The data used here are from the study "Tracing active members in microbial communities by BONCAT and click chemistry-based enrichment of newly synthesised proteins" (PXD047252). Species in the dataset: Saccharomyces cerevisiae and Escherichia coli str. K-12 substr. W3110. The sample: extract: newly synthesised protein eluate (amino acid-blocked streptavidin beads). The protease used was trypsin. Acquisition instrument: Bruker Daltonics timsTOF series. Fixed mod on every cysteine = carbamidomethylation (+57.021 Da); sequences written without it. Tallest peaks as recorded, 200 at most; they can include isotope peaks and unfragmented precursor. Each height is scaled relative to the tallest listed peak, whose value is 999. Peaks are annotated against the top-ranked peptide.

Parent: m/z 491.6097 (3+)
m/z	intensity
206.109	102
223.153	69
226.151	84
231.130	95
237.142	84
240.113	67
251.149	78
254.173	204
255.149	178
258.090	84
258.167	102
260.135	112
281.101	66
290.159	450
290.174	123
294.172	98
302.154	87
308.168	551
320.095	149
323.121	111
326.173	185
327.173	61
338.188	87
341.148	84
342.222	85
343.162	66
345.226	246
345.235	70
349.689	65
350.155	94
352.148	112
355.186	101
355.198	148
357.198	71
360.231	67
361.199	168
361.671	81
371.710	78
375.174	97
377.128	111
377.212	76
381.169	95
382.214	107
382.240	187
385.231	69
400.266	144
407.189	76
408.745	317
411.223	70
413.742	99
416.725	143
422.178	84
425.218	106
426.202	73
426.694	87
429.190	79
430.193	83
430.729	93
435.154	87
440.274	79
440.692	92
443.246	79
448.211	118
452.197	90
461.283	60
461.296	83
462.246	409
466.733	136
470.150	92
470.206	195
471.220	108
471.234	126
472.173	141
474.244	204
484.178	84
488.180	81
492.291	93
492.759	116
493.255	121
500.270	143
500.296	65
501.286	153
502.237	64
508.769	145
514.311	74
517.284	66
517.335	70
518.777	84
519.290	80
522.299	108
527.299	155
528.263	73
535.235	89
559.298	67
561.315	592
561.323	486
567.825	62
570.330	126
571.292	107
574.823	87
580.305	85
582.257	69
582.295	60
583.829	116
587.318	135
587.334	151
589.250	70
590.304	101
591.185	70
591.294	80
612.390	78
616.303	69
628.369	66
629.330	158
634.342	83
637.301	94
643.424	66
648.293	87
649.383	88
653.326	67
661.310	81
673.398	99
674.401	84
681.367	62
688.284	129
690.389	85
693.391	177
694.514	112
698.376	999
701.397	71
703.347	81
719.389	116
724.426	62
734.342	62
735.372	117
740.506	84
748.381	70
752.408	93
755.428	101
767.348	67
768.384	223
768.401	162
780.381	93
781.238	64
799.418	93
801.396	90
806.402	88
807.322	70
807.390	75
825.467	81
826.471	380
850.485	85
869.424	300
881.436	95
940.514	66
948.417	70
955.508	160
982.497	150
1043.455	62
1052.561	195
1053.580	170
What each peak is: 361.199 (y2) | 462.246 (y3) | 561.315 (y4) | 698.376 (y5) | 349.689 (y5^2) | 826.471 (y6) | 413.742 (y6^2) | 955.508 (y7) | 1052.561 (y8) | 308.168 (b3) | 574.823 (y9-NH3^2) | 290.159 (b3-H2O) | 500.296 (b5-H2O) | 629.330 (b6-H2O) | 355.198 (int(PEK))
Peptide candidates:
* GLHLPEKHVTWR [confident]
Modifications: none; Formula: C68H105N21O16; Calculated mass: 1471.8048 Da; Explained intensity: 23%; Cleavages seen: 8 of 11; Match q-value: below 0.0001; Protein: Malate synthase A (aceB, P08997); Species: Escherichia coli; Stretches of unproven order: G1-H3, W11-R12